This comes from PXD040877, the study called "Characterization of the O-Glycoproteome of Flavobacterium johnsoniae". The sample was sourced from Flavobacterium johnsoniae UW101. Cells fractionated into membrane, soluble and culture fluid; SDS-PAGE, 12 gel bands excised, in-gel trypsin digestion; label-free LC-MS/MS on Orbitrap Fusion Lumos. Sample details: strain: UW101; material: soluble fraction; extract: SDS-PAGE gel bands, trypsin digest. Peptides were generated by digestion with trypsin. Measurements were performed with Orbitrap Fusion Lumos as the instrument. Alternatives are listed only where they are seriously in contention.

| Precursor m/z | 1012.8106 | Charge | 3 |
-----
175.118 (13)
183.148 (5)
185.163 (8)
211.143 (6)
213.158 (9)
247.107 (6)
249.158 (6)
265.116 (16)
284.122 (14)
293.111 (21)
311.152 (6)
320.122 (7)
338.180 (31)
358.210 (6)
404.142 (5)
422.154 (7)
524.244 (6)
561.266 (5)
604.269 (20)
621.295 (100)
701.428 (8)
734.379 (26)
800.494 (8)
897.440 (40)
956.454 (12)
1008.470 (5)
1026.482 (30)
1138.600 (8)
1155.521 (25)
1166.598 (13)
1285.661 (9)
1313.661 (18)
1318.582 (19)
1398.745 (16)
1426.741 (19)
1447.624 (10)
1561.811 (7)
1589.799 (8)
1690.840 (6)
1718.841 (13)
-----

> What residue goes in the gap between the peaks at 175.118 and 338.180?
Gap of 163.062 observed, consistent with residue mass 163.063 for tyrosine (Y).

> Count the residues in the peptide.
Residues: 24.

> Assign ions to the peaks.
175.118	y1 +R
338.180	y2 +Y
524.244	y4 +GE
621.295	y5 +P
311.152	y5(2+)
734.379	y6 +L
897.440	y7 +Y
1026.482	y8 +E
1155.521	y9 +E
1318.582	y10 +Y
1447.624	y11 +E
320.122	b3 +FGD
956.454	b8
1166.598	b10 +PI
1313.661	b11 +F
1426.741	b12 +L
1589.799	b13 +Y
1718.841	b14 +E
604.269	y5-NH3
1008.470	y8-H2O
1138.600	a10
1285.661	a11
1398.745	a12
1561.811	a13
1690.840	a14
183.148	int(PI-CO)
211.143	int(PI)
265.116	int(YE-CO)
284.122	int(PGE)
293.111	int(YE)
358.210	int(PIF)
404.142	int(EYE-H2O)
422.154	int(EYE)

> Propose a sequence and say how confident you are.
FGDSFFVRPIFLYEYEEYLPGEYR (confident, 99%)